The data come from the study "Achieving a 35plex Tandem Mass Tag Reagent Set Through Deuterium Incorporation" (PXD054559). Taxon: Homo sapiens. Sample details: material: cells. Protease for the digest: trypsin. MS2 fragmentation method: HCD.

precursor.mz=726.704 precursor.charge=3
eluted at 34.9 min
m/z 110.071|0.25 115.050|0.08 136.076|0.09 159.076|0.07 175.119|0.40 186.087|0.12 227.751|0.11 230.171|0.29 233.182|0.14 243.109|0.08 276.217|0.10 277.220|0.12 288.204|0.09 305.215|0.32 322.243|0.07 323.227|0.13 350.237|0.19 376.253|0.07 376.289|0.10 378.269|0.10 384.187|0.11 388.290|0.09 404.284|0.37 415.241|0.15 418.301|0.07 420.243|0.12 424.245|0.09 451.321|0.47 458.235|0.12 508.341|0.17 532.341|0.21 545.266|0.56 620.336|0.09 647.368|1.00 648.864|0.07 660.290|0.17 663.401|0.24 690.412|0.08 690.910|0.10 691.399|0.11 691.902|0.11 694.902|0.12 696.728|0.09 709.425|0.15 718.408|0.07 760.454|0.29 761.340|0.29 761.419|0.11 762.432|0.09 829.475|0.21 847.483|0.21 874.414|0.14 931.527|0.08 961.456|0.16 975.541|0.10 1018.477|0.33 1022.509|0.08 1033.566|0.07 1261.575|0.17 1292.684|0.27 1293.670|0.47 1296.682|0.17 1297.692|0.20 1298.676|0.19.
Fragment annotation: {"175.119": "y1", "458.235": "y4", "545.266": "y5", "660.290": "y6", "761.340": "y7", "961.456": "y9", "1018.477": "y10", "404.284": "b1", "532.341": "b2", "647.368": "b3", "760.454": "b4", "847.483": "b5", "975.541": "b7", "384.187": "y3-NH3", "829.475": "b5-H2O", "376.289": "a1", "115.050": "internal GG", "159.076": "internal SA", "186.087": "internal GQ", "243.109": "internal GGQ", "305.215": "intact tag"}
Peptide: [+304.2071]-VQDLSAGGQGSLTDSGPER (99%)
Modifications: a TMTpro tag on the N-terminus | Elemental formula: C83[13C]7H149N25[15N]2O35 | Share of listed intensity explained: 46% | Bond coverage: 13 of 18 | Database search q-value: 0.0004 | From protein: Alpha-taxilin (TXLNA, P40222) | Residues: 485-503 | Organism: Homo sapiens | Stretches of unproven order: A6-G7, G8-Q9, S11-L12, G16-E18